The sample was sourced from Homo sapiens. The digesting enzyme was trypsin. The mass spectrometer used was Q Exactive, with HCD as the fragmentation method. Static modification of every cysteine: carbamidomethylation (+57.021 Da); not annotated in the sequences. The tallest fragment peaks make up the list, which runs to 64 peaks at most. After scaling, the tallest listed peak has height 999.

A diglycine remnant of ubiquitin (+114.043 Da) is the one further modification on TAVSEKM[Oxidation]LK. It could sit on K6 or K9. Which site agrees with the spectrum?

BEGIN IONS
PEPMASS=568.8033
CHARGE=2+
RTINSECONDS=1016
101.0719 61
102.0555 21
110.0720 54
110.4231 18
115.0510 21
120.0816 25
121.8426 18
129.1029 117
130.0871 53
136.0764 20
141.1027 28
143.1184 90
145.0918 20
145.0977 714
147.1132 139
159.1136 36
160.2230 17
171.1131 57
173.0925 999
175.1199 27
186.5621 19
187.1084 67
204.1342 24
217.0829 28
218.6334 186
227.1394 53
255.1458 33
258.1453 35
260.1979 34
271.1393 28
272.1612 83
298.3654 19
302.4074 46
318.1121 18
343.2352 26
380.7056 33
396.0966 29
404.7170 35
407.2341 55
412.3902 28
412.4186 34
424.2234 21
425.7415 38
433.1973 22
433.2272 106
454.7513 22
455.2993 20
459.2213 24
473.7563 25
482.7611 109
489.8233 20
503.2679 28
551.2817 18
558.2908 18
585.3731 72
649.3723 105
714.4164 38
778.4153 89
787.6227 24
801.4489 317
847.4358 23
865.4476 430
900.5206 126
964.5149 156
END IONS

The position is K6, as in TAVSEK[GG]M[Oxidation]LK. The modification must be on K6, not on K9, to fit y1 at 147.1132, y2 at 260.1979 and y3 at 407.2341.

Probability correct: 0.99
Annotated peaks: {"102.0555": "imm E", "129.1029": "y1-H2O", "130.0871": "y1-NH3", "143.1184": "int. AV-CO", "145.0977": "a2", "147.1132": "y1", "159.1136": "int. VS-CO", "171.1131": "int. AV", "173.0925": "b2", "187.1084": "int. VS", "217.0829": "int. SE", "258.1453": "int. AVS", "260.1979": "y2", "272.1612": "b3", "343.2352": "y3-CH4SO", "380.7056": "y5-H2O 2+", "407.2341": "y3", "424.2234": "y6-H2O 2+", "433.2272": "y6 2+", "459.2213": "int. SEK[GG]", "473.7563": "y7-H2O 2+", "482.7611": "y7 2+", "503.2679": "int. K[GG]M[Oxidation]L", "558.2908": "int. VSEK[GG]", "585.3731": "y4-CH4SO", "649.3723": "y4", "714.4164": "y5-CH4SO", "778.4153": "y5", "801.4489": "y6-CH4SO", "847.4358": "y6-H2O", "865.4476": "y6", "900.5206": "y7-CH4SO", "964.5149": "y7"}